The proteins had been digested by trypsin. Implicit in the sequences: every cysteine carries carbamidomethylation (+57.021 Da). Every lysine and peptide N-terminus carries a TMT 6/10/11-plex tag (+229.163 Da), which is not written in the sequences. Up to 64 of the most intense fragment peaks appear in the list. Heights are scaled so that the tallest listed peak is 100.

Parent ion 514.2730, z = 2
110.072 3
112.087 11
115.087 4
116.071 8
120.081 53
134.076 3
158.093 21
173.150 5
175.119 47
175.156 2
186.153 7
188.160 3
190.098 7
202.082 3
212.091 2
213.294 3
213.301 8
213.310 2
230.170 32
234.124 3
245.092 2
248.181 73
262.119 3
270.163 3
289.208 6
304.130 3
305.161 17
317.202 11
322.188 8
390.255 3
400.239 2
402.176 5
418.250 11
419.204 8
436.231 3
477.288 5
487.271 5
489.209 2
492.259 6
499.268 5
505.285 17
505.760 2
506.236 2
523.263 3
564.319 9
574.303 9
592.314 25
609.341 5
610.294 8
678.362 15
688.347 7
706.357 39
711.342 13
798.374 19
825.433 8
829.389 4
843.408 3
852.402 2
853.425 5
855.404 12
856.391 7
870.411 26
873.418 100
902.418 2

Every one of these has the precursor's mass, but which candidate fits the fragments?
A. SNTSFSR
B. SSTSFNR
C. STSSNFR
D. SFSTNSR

Select C (STSSNFR).

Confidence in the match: 0.99
Peak annotations: [(175.119, "y1 +R"), (322.188, "y2 +F"), (436.231, "y3 +N"), (523.263, "y4 +S"), (610.294, "y5 +S"), (711.342, "y6 +T"), (317.202, "b1 +S"), (418.250, "b2 +T"), (505.285, "b3 +S"), (592.314, "b4 +S"), (706.357, "b5 +N"), (853.425, "b6 +F"), (158.093, "y1-NH3"), (305.161, "y2-NH3"), (419.204, "y3-NH3"), (506.236, "y4-NH3"), (400.239, "b2-H2O"), (487.271, "b3-H2O"), (574.303, "b4-H2O"), (688.347, "b5-H2O"), (289.208, "a1"), (390.255, "a2"), (477.288, "a3"), (564.319, "a4"), (678.362, "a5"), (825.433, "a6"), (505.760, "prec-NH3++"), (202.082, "int SN"), (234.124, "int NF-CO"), (262.119, "int NF"), (112.087, "imm(R-NH3)"), (120.081, "imm(F)"), (230.170, "whole tag")]